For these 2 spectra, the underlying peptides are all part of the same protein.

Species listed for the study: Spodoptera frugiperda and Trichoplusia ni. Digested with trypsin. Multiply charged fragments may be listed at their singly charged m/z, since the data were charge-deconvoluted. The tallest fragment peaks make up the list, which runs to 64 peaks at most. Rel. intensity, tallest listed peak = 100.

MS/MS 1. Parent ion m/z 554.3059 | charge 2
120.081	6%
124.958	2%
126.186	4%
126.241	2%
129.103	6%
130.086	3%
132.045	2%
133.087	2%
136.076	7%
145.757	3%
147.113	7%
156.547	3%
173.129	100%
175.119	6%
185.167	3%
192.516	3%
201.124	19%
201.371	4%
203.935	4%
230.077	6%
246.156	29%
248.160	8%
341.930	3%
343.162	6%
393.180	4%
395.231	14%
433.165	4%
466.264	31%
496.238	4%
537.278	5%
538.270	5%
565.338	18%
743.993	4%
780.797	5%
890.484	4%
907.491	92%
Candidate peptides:
* SIDNLVAFTK, probability 0.99
Assignments: {"y1": 147.113, "y2": 248.160, "y3": 395.231, "y4": 466.264, "y5": 565.338, "y8": 907.491, "b2": 201.124, "y1-H2O": 129.103, "y1-NH3": 130.086, "a2": 173.129, "internal DN": 230.077, "internal IDN": 343.162, "Imm-F": 120.081}

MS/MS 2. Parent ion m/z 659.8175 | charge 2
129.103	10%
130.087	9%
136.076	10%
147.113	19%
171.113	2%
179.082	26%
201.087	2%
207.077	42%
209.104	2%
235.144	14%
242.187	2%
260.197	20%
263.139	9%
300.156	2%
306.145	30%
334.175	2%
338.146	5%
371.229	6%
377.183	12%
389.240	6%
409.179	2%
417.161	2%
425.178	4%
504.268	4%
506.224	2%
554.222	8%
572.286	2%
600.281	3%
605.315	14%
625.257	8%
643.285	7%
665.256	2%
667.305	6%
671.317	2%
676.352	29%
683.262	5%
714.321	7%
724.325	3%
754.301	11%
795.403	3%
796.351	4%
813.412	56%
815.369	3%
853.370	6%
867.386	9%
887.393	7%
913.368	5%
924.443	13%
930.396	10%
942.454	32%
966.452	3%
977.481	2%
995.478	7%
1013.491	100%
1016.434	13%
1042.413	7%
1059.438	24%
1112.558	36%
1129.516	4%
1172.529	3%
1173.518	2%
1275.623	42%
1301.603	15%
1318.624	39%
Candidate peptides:
* [Carbamyl]-YVAEHATDELK, probability 0.90
Assignments: {"y1": 147.113, "y2": 260.197, "y3": 389.240, "y4": 504.268, "y5": 605.315, "y6": 676.352, "y7": 813.412, "y8": 942.454, "y9": 1013.491, "y10": 1112.558, "b1": 207.077, "b2": 306.145, "b3": 377.183, "b4": 506.224, "b5": 643.285, "b6": 714.321, "b7": 815.369, "b8": 930.396, "b9": 1059.438, "b10": 1172.529, "y1-H2O": 129.103, "y1-NH3": 130.087, "y2-H2O": 242.187, "y3-H2O": 371.229, "y7-H2O": 795.403, "y8-H2O": 924.443, "y9-H2O": 995.478, "a1": 179.082, "precursor": 1318.624, "internal VA": 171.113, "internal AE": 201.087, "internal HA": 209.104, "internal VAE": 300.156, "internal AEH": 338.146, "internal ATDE": 417.161, "internal HATD": 425.178, "Imm-Y": 136.076}

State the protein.
Protein disulfide-isomerase (LOC113501793, A0A7E5WEJ6, Trichoplusia ni).

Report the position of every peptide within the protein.
SIDNLVAFTK (333-342), YVAEHATDELK (467-477).

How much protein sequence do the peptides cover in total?
21 of 490 residues (4%).